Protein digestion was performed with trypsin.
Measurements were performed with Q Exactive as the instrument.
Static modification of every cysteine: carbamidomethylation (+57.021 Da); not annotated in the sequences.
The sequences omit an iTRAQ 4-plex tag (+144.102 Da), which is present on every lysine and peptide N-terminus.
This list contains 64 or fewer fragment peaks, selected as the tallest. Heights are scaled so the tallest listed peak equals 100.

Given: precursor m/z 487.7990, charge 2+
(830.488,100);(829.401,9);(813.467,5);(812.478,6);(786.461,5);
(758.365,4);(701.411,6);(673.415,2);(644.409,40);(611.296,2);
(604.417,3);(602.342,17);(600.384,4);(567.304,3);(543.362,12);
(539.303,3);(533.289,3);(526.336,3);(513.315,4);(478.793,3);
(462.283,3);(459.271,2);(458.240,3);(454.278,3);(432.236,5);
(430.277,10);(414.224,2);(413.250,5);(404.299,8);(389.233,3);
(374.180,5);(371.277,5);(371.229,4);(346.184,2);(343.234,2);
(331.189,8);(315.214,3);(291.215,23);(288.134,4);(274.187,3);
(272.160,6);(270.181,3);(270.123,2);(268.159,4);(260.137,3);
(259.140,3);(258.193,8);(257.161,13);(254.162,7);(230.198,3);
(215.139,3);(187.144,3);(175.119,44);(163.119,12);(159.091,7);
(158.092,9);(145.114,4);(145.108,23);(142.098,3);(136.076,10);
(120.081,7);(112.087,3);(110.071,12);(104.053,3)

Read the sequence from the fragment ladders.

The precursor ion at m/z 487.7990 carries charge 2+, so its neutral mass is 973.583 Da.

Here is the y series, read from the C-terminus and starting from water plus a proton (19.018):
y1 175.119: +156.101 = R
y2 274.187: +99.068 = V
y? 430.277: +156.090 = possibly R, or G + V
y? 543.362: +113.085 = L/I
y? 644.409: +101.047 = T
From the final y ion to the full peptide (MH+): 330.18 = W with the terminal +144.10

b series, read from the N-terminus, beginning at a proton (1.007):
b1 331.189: +330.182 = W with the terminal +144.10
b2 432.236: +101.047 = T
b4 602.342: +170.106 = possibly A + V, or G + L/I
b5 701.411: +99.069 = V
Interval from the last b ion to the full peptide (MH+ less H2O): 255.17 = possibly R + V

Given the precursor mass, the b ion at 602.342 and the y ion at 430.277 break bonds that are 57.02 apart: G

The spectrum matches WTIGVVR, whose calculated mass is 973.583 Da. These steps cannot tell L from I.

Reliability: high, 99%
Fragment assignments:
mz,ion
175.119,y1
644.409,y6
145.108,whole tag
602.342,b4
257.161,y2-NH3
543.362,y5
430.277,y4
158.092,y1-NH3
331.189,b1
159.091,imm W
701.411,b5
272.160,int. TIG
432.236,b2
413.250,y4-NH3
371.229,int. TIGV
274.187,y2
112.087,imm R-NH3
478.793,precursor-H2O 2+
526.336,y5-NH3
270.181,int. IGV
414.224,b2-H2O
673.415,a5